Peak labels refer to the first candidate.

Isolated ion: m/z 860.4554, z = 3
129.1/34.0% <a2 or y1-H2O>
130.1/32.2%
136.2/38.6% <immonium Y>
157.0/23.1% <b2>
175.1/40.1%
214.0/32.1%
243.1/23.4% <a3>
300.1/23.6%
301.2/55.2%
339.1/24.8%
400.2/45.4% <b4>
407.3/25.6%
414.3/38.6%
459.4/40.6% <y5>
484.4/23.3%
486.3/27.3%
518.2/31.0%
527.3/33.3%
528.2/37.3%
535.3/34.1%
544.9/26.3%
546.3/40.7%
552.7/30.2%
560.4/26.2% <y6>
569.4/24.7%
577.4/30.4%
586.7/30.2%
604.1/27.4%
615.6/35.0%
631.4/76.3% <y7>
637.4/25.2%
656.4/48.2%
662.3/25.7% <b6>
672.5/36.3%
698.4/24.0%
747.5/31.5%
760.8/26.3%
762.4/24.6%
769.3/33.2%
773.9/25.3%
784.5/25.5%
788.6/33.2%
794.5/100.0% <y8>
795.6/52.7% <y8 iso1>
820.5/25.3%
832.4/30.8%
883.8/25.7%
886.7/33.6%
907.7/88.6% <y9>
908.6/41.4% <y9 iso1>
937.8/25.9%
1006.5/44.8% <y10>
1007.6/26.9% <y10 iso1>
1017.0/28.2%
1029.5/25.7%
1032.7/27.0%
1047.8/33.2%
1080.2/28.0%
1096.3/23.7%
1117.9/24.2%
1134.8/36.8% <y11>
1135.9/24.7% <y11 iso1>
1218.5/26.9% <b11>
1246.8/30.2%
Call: VGNEYVTK(+27.99)GQNVQQVIYATGALAK
ID confidence: fairly high, 90%
Modified residues: formylation on K8
Formula: C114H183N31O37
Monoisotopic mass: 2578.3391 Da
Precursor mass error: +2.0 ppm
Cleavages seen: 11 of 23
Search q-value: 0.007
Organism: Homo sapiens

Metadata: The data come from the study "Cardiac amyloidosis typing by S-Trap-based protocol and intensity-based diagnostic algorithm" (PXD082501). Sample source (organism): Homo sapiens. Experimental condition: material: endomyocardial biopsy, amyloid-rich microdissected area; clinical group: cardiac amyloidosis; extract: S-Trap tryptic digest. The peptides result from digestion with trypsin. Fragmentation was carried out by HCD, with Orbitrap Fusion as the instrument. The fragment scans are low resolution (about ±0.5 m/z).